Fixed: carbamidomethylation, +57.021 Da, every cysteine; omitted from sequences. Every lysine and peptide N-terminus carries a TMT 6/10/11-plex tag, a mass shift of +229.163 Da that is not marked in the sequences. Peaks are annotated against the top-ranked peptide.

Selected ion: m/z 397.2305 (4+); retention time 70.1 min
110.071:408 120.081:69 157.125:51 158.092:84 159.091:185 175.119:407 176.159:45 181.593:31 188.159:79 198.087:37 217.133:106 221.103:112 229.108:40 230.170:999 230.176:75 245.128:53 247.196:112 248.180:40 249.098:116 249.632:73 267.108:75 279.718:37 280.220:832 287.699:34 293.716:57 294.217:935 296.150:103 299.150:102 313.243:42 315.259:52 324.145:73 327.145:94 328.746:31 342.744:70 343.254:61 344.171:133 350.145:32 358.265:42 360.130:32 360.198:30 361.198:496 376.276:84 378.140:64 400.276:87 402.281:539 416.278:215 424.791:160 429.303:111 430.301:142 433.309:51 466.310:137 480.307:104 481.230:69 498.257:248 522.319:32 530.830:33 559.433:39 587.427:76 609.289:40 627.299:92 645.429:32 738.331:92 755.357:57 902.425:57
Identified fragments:
175.119,y1 +R
361.198,y2 +W
498.257,y3 +H
249.632,y3²⁺
627.299,y4 +E
755.357,y5 +Q
902.425,y6 +F
587.427,b1 +K
294.217,b1²⁺
342.744,b2²⁺ +P
416.278,b3²⁺ +F
480.307,b4²⁺ +Q
158.092,y1-NH3
344.171,y2-NH3
481.230,y3-NH3
609.289,y4-H2O
738.331,y5-NH3
559.433,a1
217.133,int PF-CO
245.128,int PF
249.098,int EH-H2O
267.108,int EH
296.150,int HW-CO
324.145,int HW
110.071,imm(H)
120.081,imm(F)
159.091,imm(W)
230.170,whole tag
Candidate: KPFQEHWR
Probability: 0.99
Share of listed intensity explained: 61% | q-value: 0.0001 | Precursor neutral mass: 1584.893 Da | Residues whose order the peaks leave open: none

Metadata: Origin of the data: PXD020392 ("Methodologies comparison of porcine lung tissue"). The sample derives from Sus scrofa domesticus. enzyme=trypsin. These are HCD spectra acquired on Orbitrap Fusion Lumos.